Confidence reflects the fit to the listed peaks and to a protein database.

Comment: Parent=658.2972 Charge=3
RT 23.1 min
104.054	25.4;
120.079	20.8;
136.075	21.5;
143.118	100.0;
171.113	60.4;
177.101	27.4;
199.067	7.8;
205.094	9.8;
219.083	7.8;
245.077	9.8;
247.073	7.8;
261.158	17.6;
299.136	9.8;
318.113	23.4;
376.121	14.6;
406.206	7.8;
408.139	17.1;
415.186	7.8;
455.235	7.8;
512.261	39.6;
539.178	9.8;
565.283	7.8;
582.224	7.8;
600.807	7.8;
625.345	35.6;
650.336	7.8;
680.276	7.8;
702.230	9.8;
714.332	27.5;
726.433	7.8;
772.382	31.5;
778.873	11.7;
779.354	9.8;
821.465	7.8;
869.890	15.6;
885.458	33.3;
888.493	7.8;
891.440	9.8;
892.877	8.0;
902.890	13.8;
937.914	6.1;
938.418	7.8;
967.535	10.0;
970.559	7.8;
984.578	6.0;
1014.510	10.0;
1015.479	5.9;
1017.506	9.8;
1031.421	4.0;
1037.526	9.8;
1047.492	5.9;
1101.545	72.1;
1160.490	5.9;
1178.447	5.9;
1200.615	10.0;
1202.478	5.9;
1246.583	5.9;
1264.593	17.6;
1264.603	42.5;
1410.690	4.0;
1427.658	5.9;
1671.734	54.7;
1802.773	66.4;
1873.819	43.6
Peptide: VAMDEYYSELM[Oxidation]LGGHNK
Estimated probability: 99%
Modified residues: oxidation on M11; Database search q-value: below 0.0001; Neutral mass: 1971.870 Da; Order taken from the database: D4-E5, G14-H15, N16-K17
Peak labels:
143.118 → a2
1101.545 → y10
1802.773 → y15
171.113 → b2
1671.734 → y14
1873.819 → y16
1264.603 → y11
512.261 → y5
625.345 → y6
885.458 → y8
772.382 → y7
714.332 → y12^2+
104.054 → immonium M
318.113 → int(AMD)
136.075 → immonium Y
261.158 → y2
408.139 → int(DEY)
376.121 → int(MDE)
1014.510 → y9
245.077 → int(DE)
892.877 → y15-H2O^2+
219.083 → int(MD-CO)
247.073 → int(MD)
455.235 → y4
821.465 → y8-CH4SO
1246.583 → y11-H2O
1427.658 → y12

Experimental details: Sample details: organism: Schwanniomyces etchellsii; strain: CECT 11406; material: yeast cells. The peptides result from digestion with trypsin. Acquired on TripleTOF 6600+.